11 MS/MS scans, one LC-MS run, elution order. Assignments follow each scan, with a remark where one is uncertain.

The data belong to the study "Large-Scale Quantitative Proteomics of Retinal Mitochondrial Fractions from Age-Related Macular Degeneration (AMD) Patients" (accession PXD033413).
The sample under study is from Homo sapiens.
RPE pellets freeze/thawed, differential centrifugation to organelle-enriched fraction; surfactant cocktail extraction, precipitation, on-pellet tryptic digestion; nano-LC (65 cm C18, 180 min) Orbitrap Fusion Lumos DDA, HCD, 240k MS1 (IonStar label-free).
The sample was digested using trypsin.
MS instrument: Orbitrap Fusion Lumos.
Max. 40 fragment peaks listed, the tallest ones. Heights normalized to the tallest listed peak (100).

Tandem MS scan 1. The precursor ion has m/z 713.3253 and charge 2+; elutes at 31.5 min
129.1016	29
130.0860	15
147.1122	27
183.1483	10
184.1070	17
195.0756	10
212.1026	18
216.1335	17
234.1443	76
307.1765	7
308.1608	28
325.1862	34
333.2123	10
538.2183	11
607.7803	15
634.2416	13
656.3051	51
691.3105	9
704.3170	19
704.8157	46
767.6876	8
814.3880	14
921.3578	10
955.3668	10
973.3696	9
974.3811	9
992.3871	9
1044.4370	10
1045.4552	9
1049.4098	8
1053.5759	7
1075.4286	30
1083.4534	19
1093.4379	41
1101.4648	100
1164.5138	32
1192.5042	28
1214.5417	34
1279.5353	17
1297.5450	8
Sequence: NPLGDDEASATVSK, carrying a sodium ion in place of a proton (+21.982 Da) at an undetermined site
Confidence: 90%
Also possible: none close
Protein match: Rhodopsin (RHO, P08100)
Peak identities:
129.10  y1-H2O
130.09  y1-NH3
147.11  y1
184.11  a2
195.08  b2-NH3
212.10  b2
216.13  y2-H2O
234.14  y2
307.18  b3-H2O
308.16  b3-NH3
325.19  b3
333.21  y3
607.78  y12++
634.24  b6
656.31  y13++
704.32  p-H2O++
704.82  p-NH3++
921.36  b9
974.38  b10-H2O
992.39  b10
1044.44  y10
1075.43  b11-H2O
1083.45  y11-H2O
1093.44  b11
1101.46  y11
1164.51  a12
1192.50  b12
1214.54  y12
1279.54  b13

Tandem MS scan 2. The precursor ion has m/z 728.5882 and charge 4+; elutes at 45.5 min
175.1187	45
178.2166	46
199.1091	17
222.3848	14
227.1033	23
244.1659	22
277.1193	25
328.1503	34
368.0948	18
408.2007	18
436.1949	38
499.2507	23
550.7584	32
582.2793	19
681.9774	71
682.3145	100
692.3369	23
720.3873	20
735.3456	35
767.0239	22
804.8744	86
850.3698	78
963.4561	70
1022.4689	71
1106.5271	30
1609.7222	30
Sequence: TPEGRASPAPGSGHPEGPGAHLDMNSLDR isolated at M+1
Confidence: 90%
Also possible: none close
Modified residues: none | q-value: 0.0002 | Protein match: Mitochondrial import receptor subunit TOM70 (TOMM70, O94826)
Peak identities:
175.12  y1
199.11  b2
227.10  internal-PE
328.15  b3
436.19  internal-PGSGH
550.76  y9++
681.98  y20+++
682.31  b7-NH3
735.35  y6
767.02  y23+++
804.87  y15++
850.37  y7
963.46  y8
1022.47  y20++
1106.53  y22++

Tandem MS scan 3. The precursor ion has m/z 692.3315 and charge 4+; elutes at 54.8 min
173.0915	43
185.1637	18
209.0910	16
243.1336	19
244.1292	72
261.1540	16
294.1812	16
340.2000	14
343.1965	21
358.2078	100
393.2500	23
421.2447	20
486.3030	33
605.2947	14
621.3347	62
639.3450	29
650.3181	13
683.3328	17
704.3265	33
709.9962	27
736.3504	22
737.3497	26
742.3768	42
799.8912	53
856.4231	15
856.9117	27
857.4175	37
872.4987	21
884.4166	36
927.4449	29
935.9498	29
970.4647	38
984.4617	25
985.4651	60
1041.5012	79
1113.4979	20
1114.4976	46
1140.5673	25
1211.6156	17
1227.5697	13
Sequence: QPIVSNPC(cam)GTNN(deam)GGC(cam)SHLC(cam)LIKPGGK
Confidence: 90%
Also possible: none close
Modified residues: carbamidomethylation on C8, deamidation on N12, carbamidomethylation on C15 and carbamidomethylation on C19 | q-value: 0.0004 | Protein match: Low-density lipoprotein receptor-related protein 2 (LRP2, P98164)
Peak identities:
209.09  b2-NH3
244.13  y3-NH3
261.15  y3
340.20  y4-H2O
358.21  y4
421.24  b4-NH3
486.30  y5
605.29  y17+++
621.33  b6-H2O
639.35  b6
710.00  y20+++
742.38  y14++
799.89  y15++
856.91  y16++
857.42  y16++ iso1
872.50  y8
935.95  y18++

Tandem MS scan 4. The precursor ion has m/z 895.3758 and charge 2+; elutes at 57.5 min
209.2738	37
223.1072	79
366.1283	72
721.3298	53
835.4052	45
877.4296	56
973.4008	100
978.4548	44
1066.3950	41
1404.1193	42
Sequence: no confident match

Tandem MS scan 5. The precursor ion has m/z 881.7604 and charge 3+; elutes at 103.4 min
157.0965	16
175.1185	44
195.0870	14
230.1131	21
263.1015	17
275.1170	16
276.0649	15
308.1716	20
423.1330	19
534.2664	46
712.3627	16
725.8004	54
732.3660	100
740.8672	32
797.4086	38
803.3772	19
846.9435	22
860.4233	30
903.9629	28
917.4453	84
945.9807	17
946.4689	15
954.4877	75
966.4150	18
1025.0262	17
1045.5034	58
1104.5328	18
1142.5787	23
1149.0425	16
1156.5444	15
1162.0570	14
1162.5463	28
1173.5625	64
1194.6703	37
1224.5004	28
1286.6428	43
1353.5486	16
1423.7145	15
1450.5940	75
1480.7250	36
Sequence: GVFDC(cam)RTN(deam)VLGHLQQGGAPTPFDR
Confidence: 65%
Also possible: GVFDC(cam)RTNVLGHLQQGGAPTPFDR isolated at M+1 (prob. 20%)
The 1 Da shift has two readings: isotope or deamidation.
Protein match: ATP-dependent 6-phosphofructokinase, liver type (PFKL, P17858)
Peak identities under the best match:
157.10  b2
175.12  y1
195.09  internal-GH
263.10  internal-FD
276.06  internal-DC(cam)
308.17  internal-LGH
423.13  internal-FDC(cam)
534.27  y4
712.36  y13++
732.37  y6
740.87  y14++
797.41  y15++
846.94  y16++
860.42  y8
917.45  y9
945.98  y18-H2O++
946.47  y18-NH3++
1045.50  y10
1104.53  y20-NH3++
1156.54  y11-NH3
1173.56  y11
1286.64  y12
1423.71  y13
1480.73  y14

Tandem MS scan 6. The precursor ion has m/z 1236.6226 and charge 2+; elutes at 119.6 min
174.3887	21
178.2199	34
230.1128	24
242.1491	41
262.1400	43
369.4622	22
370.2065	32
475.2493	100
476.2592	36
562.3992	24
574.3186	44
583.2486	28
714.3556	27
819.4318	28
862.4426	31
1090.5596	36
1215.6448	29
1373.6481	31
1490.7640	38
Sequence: LQQTQNQVDEVVDIMRVN(deam)VDK
Confidence: 50%
Also possible: none close
Peak identities:
242.15  b2
262.14  y2
370.21  b3
862.44  y7
1090.56  y9

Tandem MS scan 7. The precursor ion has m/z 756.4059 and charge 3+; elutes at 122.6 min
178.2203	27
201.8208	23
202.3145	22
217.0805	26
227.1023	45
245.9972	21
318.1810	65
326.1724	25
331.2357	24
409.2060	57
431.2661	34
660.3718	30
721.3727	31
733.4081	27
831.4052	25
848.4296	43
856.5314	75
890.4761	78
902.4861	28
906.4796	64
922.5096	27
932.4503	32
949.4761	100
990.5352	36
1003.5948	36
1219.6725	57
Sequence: GLFIKPTVFSEVTDNMR(cit)IAK
Confidence: 90%
Also possible: none close
Modified residues: citrullination on R17 | Protein match: Retinaldehyde dehydrogenase 3 (ALDH1A3, P47895)
Peak identities:
217.08  internal-SE
318.18  b3
331.24  y3
431.27  b4
733.41  y6
831.41  y7-NH3
848.43  y7
856.53  b8
932.45  y8-NH3
949.48  y8
1003.59  b9
1219.67  b11

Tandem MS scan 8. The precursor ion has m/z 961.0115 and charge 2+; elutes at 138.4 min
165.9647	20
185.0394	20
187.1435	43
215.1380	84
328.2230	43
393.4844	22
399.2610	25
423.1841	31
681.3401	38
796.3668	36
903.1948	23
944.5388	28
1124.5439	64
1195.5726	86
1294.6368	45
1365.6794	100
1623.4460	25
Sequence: TLLARAVASQLDC(cam)NFLK isolated at M+1
Confidence: 65%
Also possible: TLLARAVASQ(deam)LDC(cam)NFLK (prob. 20%)
The 1 Da shift has two readings: isotope or deamidation.
Protein match: 26S proteasome regulatory subunit 10B (PSMC6, P62333)
Peak identities under the best match:
187.14  a2
215.14  b2
328.22  b3
399.26  b4
681.34  y5
796.37  y6
1124.54  y9
1195.57  y10
1294.64  y11
1365.68  y12

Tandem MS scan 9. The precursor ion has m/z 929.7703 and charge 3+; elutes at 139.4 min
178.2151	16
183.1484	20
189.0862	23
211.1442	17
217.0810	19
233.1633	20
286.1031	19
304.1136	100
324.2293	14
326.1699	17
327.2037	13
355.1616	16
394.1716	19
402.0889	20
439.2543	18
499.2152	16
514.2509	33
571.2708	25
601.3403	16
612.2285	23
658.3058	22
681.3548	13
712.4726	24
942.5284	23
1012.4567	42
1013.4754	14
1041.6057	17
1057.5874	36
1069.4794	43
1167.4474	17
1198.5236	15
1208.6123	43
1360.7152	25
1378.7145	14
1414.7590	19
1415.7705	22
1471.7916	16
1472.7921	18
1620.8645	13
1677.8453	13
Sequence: FLKPLIDTEFSSIEGPGAESGPIDS(ph)T
Confidence: 70%
Also possible: FLKPLIDTEFSSIEGPGAESGPIDST(ph) (prob. 15%)
The fragments leave the site open.
Protein match: Cyclic nucleotide-gated channel alpha-1 (CNGA1, P29973)
Peak identities under the best match:
183.15  internal-PL-CO
189.09  y2-H3PO4
211.14  internal-PL
217.08  internal-DT
233.16  a2
304.11  y3-H3PO4
324.23  internal-PLI
326.17  internal-PID
355.16  internal-PGAE
402.09  y3
439.25  internal-PLID
499.22  internal-PGAESG
514.25  y5-H3PO4
571.27  y6-H3PO4
612.23  y5
658.31  y7-H3PO4
681.35  b12-NH3++
712.47  b6
1012.46  y11-H3PO4
1057.59  b9
1069.48  y12-H3PO4
1167.45  y12
1198.52  y13-H3PO4
1360.72  b12-H2O
1378.71  b12
1620.86  b14
1677.85  b15

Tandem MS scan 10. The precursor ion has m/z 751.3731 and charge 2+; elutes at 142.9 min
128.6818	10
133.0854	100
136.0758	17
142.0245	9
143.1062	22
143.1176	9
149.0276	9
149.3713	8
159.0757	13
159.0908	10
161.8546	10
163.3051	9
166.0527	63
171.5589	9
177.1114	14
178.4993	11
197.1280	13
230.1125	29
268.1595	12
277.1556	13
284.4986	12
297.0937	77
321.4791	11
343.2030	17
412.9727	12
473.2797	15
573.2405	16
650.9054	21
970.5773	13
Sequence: SAAIYNPVIYIMM(ox)
Confidence: 98%
Also possible: none close
Modified residues: oxidation on M13 | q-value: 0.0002 | Protein match: Rhodopsin (RHO, P08100)
Peak identities:
136.08  imm Y
159.08  b2
166.05  y1
230.11  b3
297.09  y2
573.24  y4

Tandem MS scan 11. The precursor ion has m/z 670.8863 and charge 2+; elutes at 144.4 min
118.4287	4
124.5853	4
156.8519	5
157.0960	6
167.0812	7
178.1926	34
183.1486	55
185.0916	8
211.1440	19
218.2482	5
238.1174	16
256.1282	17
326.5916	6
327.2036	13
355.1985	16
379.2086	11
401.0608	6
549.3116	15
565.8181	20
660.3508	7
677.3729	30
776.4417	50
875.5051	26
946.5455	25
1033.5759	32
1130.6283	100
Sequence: PLPSAVVQAVFGR
Confidence: 99%
Also possible: none close
Modified residues: none | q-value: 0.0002 | Protein match: Epimerase family protein SDR39U1 (SDR39U1, Q9NRG7)
Peak identities:
157.10  internal-PS-CO
167.08  internal-PS-H2O
183.15  a2
185.09  internal-PS
211.14  b2
238.12  internal-PSA-H2O
256.13  internal-PSA
327.20  internal-VVQ
355.20  internal-PSAV
379.21  y3
549.31  y5
565.82  y11++
660.35  y6-NH3
677.37  y6
776.44  y7
875.51  y8
946.55  y9
1033.58  y10
1130.63  y11